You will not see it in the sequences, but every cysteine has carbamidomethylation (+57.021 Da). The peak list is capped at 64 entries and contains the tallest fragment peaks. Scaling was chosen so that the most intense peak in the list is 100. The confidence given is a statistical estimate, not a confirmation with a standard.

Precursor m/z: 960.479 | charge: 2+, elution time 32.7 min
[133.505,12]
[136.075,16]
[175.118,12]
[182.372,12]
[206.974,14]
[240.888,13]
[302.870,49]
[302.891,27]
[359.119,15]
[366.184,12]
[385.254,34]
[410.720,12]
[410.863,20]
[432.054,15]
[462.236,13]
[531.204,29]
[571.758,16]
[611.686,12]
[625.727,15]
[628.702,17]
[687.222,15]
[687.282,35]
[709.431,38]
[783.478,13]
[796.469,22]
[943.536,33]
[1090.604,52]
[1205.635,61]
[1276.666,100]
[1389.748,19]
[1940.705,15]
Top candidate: ATENDIAN(deam)FFSPLNPIR
Match probability: 0.99
Modified residues: deamidation on N8 | Monoisotopic mass: 1918.9425 Da | Matched intensity: 54% | Bond coverage: 9 of 16 | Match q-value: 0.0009 | Observed mass: 1918.943 Da | Residues whose order the peaks leave open: A1-D5, P12-N14, P15-I16
Peak labels:
  1276.67 y11
  1205.64 y10
  1090.60 y9
  709.43 y6
  385.25 y3
  943.54 y8
  531.20 b5
  796.47 y7
  1389.75 y12
  359.12 int(END)
  175.12 y1

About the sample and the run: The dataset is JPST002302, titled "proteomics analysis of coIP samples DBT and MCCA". The sample under study is from Mus musculus. The sample: genotype: wild type; treatment: IgG control pull-down. Digestion: trypsin. Data were collected with HCD fragmentation on Q Exactive.